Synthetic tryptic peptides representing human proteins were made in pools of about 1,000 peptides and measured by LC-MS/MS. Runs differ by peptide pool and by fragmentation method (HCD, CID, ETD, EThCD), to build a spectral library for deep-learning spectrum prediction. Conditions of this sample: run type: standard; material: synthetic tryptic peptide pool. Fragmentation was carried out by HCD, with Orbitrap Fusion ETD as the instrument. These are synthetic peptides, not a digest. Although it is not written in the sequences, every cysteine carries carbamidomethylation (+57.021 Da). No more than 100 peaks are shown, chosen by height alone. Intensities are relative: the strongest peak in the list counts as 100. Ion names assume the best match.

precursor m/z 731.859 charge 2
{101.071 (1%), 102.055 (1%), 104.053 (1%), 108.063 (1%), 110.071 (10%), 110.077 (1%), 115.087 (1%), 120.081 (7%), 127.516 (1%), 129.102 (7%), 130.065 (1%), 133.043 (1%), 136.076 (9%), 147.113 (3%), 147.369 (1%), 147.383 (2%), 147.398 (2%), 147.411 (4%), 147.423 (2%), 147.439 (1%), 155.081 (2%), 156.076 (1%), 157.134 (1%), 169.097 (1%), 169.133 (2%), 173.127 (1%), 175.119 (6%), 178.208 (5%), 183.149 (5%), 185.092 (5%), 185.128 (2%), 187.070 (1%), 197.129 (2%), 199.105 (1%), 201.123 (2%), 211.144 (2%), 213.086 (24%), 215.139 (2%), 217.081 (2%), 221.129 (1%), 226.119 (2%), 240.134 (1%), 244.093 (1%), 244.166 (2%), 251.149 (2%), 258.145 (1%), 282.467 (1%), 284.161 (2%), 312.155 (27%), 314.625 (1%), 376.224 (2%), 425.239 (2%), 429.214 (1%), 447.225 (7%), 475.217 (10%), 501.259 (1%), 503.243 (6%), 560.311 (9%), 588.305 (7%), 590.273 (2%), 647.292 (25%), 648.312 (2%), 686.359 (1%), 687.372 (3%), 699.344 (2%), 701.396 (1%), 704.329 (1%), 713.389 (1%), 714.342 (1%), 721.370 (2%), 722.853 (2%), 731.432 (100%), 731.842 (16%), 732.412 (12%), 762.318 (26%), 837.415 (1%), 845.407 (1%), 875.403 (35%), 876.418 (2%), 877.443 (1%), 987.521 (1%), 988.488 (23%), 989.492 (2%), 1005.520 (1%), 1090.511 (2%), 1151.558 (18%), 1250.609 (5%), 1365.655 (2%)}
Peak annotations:
175.119,y1 +R
503.243,y4 +PCA
590.273,y5 +S
647.292,y6 +G
762.318,y7 +D
875.403,y8 +L
988.488,y9 +L
1151.558,y10 +Y
1250.609,y11 +V
1365.655,y12 +D
213.086,b2 +PD
312.155,b3 +V
475.217,b4 +Y
588.305,b5 +L
701.396,b6 +L
185.092,a2
284.161,a3
447.225,a4
560.311,a5
722.853,parent-18^2+
376.224,int VYL
133.043,C(cam) immonium
136.076,Y immonium
876.418,y8 13C
989.492,y9 13C
Candidate: PDVYLLDGSPCAR, 90%
Chemical formula: C63H99N17O21S | Calculated mass: 1461.6922 Da | Intensity explained: 52% | Bonds covered: 10 of 12 | Observed mass: 1461.703 Da | Termini: one end was not made by the enzyme | Order not shown by the fragments: P10-A12